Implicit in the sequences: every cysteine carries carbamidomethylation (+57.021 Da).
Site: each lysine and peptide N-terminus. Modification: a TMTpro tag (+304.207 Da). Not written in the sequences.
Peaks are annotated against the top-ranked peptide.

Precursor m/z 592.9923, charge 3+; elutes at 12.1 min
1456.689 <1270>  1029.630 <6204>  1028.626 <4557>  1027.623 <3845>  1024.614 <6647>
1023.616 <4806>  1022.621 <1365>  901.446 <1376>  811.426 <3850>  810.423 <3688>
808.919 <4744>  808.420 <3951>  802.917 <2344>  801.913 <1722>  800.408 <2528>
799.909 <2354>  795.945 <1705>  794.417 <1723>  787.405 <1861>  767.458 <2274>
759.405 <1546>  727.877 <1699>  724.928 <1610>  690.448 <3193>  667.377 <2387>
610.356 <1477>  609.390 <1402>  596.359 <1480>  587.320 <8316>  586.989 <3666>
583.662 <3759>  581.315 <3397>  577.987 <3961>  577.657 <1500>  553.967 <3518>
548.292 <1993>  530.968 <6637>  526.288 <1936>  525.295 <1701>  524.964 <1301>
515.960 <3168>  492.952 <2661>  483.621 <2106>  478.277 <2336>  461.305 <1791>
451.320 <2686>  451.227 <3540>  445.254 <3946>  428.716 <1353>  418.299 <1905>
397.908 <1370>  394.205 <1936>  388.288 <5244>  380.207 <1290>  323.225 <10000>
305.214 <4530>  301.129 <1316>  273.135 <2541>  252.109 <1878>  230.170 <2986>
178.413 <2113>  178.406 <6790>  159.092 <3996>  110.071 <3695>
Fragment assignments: nothing assigned
Candidate sequences: no confident match

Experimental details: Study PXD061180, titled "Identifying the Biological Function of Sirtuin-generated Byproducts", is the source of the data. Organism of origin: Homo sapiens. Conditions of this sample: strain: HCT116; material: cell lysate; extract: soluble fraction after 48-58 °C heat gradient; multiplexed treatments: water control, O-acetyl-ADP-ribose, ADP-ribose, nicotinamide, NAD, AMP (1 mM each). The enzyme used for digestion was trypsin. Fragmentation was carried out by HCD, with Orbitrap Fusion Lumos as the instrument.